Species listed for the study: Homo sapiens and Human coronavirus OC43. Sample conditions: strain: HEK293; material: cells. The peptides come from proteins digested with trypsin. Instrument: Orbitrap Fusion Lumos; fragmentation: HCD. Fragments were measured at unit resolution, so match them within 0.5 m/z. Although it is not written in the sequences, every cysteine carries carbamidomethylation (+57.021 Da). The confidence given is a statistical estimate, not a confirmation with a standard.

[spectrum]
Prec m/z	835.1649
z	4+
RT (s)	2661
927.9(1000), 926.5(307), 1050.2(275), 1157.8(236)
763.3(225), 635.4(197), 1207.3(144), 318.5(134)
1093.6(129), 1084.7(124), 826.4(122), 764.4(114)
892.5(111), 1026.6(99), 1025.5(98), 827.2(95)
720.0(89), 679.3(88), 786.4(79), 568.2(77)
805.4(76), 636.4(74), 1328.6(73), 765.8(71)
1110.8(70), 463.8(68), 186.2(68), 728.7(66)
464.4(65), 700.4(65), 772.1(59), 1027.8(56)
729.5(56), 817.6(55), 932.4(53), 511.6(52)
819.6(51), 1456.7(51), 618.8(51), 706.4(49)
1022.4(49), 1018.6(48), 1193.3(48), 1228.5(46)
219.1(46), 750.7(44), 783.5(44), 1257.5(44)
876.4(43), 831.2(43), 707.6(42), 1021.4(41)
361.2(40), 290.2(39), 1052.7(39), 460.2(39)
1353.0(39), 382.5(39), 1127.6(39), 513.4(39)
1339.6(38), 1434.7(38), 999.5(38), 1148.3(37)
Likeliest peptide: FERPQYAEILADHPDAPM[+15.9949]SQVYGAPHLLR, high, 90%
Formula: C150H225N41O44S
Theoretical neutral mass: 3336.6350 Da
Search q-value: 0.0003
Species: Homo sapiens
Observed mass: 3336.630 Da
Marked peaks:
318.5  y5²⁺
463.8  y8²⁺
635.4  y5
636.4  y5 isotope
706.4  y6
763.3  y7
764.4  y7 isotope
926.5  y8
927.9  b16²⁺
1025.5  y9